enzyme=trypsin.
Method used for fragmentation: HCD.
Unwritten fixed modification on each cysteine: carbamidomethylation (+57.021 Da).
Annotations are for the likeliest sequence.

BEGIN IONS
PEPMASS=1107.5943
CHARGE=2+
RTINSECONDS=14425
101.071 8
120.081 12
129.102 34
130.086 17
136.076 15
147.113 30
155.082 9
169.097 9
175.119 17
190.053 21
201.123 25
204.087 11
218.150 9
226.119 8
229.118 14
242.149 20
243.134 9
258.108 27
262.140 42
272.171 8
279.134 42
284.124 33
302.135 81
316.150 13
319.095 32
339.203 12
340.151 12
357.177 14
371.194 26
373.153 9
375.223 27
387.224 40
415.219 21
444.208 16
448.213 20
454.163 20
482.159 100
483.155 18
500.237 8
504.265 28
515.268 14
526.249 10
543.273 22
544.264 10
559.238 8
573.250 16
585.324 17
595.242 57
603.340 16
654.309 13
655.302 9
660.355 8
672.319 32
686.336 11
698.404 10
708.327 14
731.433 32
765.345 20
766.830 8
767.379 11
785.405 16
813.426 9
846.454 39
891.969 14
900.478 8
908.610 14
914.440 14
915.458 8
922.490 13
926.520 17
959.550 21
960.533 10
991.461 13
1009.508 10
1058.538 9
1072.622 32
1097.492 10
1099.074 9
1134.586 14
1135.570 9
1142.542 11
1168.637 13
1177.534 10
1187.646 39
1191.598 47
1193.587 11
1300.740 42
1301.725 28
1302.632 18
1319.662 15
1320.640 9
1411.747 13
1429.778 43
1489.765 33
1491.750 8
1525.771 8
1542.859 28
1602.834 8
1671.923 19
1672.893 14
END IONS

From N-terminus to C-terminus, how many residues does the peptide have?
19 residues in total.

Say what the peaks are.
101.07  immonium Q
129.10  y1-18
130.09  y1-17
147.11  y1
169.10  b2-18
201.12  int. DI-28
229.12  int. DI
242.15  int. IQ
243.13  int. EL
258.11  int. QE
262.14  y2
284.12  b3-18
302.14  b3
316.15  int. SDI
357.18  int. DIQ
371.19  int. IQE
375.22  y3
387.22  a4
415.22  b4
444.21  int. SDIQ
500.24  int. QELE
504.27  y4
526.25  b5-17
543.27  b5
585.32  y5-18
603.34  y5
654.31  b6-18
655.30  b6-17
672.32  b6
731.43  y6
767.38  b7-18
785.41  b7
846.45  y7
891.97  y15-17^2+
900.48  y15^2+
914.44  b8
959.55  y8
1009.51  b9-18
1072.62  y9
1099.07  precursor-17^2+
1142.54  b10
1187.65  y10
1300.74  y11
1411.75  y12-18
1429.78  y12
1542.86  y13
1671.92  y14

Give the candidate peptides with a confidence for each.
VSDIQELELDLIDKVEIDK - 99%

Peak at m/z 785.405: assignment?
Peak m/z 785.405 -> b7: the first 7 residues (VSDIQEL), charge 1+.